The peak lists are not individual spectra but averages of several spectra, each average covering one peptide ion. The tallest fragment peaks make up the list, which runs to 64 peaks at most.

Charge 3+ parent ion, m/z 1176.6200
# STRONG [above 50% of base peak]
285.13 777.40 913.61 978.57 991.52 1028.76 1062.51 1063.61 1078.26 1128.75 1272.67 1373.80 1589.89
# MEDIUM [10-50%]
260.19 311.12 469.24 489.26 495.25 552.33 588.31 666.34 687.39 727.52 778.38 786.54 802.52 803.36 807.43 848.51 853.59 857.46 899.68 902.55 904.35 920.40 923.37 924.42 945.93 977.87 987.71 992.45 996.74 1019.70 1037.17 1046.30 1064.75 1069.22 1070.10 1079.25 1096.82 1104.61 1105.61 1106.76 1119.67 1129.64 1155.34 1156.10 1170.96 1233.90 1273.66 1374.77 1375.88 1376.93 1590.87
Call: RQPLGPKPGFM(ox)VEGTTIETVTPIPYDVVNDLK
How sure: very high
Mods: oxidation on M11
Molecular formula: C159H255N39O49S
Theoretical neutral mass: 3526.8382 Da
Residues whose order the peaks leave open: R1-Q2, P3-L4, P6-K7, P8-E13, G14-I17, P22-I23, P24-Y25, N29-D30, L31-K32
Assigned peaks: 260.19 (y2) | 489.26 (y4) | 588.31 (y5) | 687.39 (y6) | 802.52 (y7) | 1062.51 (y9) | 1272.67 (y11) | 1373.80 (y12) | 285.13 (b2) | 495.25 (b4) | 552.33 (b5) | 777.40 (b7) | 727.52 (b13²⁺) | 913.61 (b17²⁺) | 977.87 (b18²⁺) | 1028.76 (b19²⁺) | 1078.26 (b20²⁺) | 1128.75 (b21²⁺) | 1233.90 (b23²⁺) | 899.68 (y16-H2O²⁺) | 904.35 (b17-H2O²⁺) | 1119.67 (b21-H2O²⁺) | 1170.96 (prec-H2O³⁺) | 778.38 (b7 isotope) | 1063.61 (y9 isotope) | 1273.66 (y11 isotope) | 1374.77 (y12 isotope)

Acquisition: Species of origin: Zea mays. Fragmentation technique: HCD. Fragments were measured at unit resolution, so match them within 0.5 m/z.